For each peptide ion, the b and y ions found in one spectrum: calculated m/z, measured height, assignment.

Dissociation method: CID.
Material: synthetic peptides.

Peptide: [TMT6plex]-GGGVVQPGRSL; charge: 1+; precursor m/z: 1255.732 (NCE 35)
[1124.637,15] b10
[1037.605,28] b9
[969.548,5] y10
[912.526,3] y9
[881.504,5] b8
[855.505,2] y8
[824.483,2] b7
[756.436,3] y7
[727.430,100] b6
[657.368,3] y6
[599.371,34] b5
[529.309,9] y5
[500.303,26] b4
[401.235,8] b3

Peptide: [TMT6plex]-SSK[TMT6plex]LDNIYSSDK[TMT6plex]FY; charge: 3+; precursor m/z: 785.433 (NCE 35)
[1480.716,1] y10
[1379.793,2] b8
[1365.689,30] y9
[1251.646,4] y8
[1216.730,2] b7
[1138.562,26] y7
[1103.646,3] b6
[1019.549,5] y13++
[1013.575,2] b12++
[989.603,5] b5
[976.032,13] y12++
[975.498,29] y6
[888.466,13] y5
[874.576,1] b4
[834.946,71] b11++
[801.434,5] y4
[777.432,2] b10++
[761.492,3] b3
[733.916,15] b9++
[690.400,32] b8++
[686.407,45] y3
[608.869,47] b7++
[552.327,33] b6++
[495.305,100] b5++
[437.792,4] b4++
[381.250,3] b3++
[317.202,2] b1

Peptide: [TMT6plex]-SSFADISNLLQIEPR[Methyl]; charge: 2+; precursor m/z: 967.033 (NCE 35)
[1647.879,42] b13
[1616.864,8] y14
[1529.832,6] y13
[1518.837,13] b12
[1405.752,16] b11
[1382.764,14] y12
[1311.727,18] y11
[1277.694,19] b10
[1196.700,76] y10
[1164.610,22] b9
[1083.616,28] y9
[1051.526,15] b8
[996.584,8] y8
[937.483,9] b7
[882.541,6] y7
[850.451,22] b6
[769.457,12] y6
[737.367,100] b5
[656.373,8] y5
[622.340,13] b4
[551.303,13] b3
[528.314,3] y4
[415.230,3] y3
[404.234,6] b2
[317.202,4] b1
[286.187,16] y2

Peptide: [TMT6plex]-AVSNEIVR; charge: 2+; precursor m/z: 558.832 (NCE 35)
[942.546,48] b7
[843.477,66] b6
[816.457,31] y7
[730.393,100] b5
[717.389,23] y6
[630.357,5] y5
[601.351,12] b4
[516.314,4] y4
[487.308,6] b3
[400.276,19] b2
[387.271,45] y3
[359.198,5] y6++
[301.207,20] b1
[274.187,3] y2
[175.119,22] y1

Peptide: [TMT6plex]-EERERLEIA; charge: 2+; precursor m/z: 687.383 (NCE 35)
[1015.553,17] y8
[929.500,1] b5
[886.510,18] y7
[773.399,16] b4
[730.409,9] y6
[644.357,24] b3
[642.859,72] b8++
[601.367,35] y5
[586.317,100] b7++
[521.796,13] b6++
[508.280,46] y8++
[488.255,20] b2
[465.254,20] b5++
[445.266,6] y4
[443.759,8] y7++
[387.203,3] b4++
[359.213,20] b1
[332.182,1] y3
[301.187,4] y5++

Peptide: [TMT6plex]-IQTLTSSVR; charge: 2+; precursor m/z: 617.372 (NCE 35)
[1059.625,16] b8
[960.556,24] b7
[891.489,100] y8
[873.524,24] b6
[786.492,27] b5
[763.431,32] y7
[685.445,35] b4
[662.383,14] y6
[572.361,27] b3
[549.299,14] y5
[471.313,30] b2
[448.251,8] y4
[361.219,5] y3
[343.254,49] b1
[274.187,3] y2
[175.119,5] y1

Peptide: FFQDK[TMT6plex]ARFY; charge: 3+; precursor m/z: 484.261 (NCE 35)
[652.353,12] y8++
[635.351,31] b8++
[578.819,100] y7++
[561.817,22] b7++
[556.288,15] y4
[538.230,2] b4
[514.790,24] y6++
[457.276,11] y5++
[448.247,15] b5++
[423.203,12] b3
[329.150,8] y2
[295.144,18] b2
[182.081,5] y1

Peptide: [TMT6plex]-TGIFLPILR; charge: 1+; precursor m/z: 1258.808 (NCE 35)
[1084.697,55] b8
[971.613,47] b7
[928.598,8] y8
[871.576,2] y7
[858.529,11] b6
[761.476,100] b5
[758.492,4] y6
[648.392,78] b4
[611.424,4] y5
[501.323,29] b3
[498.340,9] y4
[388.239,7] b2

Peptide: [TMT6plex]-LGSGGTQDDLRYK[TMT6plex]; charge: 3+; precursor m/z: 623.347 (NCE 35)
[1060.511,26] b9
[945.484,8] b8
[830.457,1] b7
[808.524,1] y4
[763.394,7] y12++
[734.883,2] y11++
[702.398,1] b6
[691.367,2] y10++
[665.352,3] b11++
[601.351,3] b5
[539.339,10] y2
[487.308,1] b3
[462.279,14] y5++
[404.766,100] y4++
[376.276,4] y1
[343.254,2] b1

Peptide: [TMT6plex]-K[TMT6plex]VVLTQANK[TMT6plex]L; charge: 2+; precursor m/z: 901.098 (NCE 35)
[1312.835,15] b8
[1214.767,33] y9
[1198.792,12] b7
[1127.755,15] b6
[1115.699,31] y8
[1016.630,34] y7
[999.697,16] b5
[835.550,100] b9++
[802.498,58] y5
[785.565,58] b3
[686.497,61] b2
[674.440,19] y4
[656.921,9] b8++
[603.403,16] y3
[599.900,9] b7++
[587.428,49] b1
[558.353,34] y8++
[500.352,4] b5++
[489.360,16] y2
[401.753,1] y5++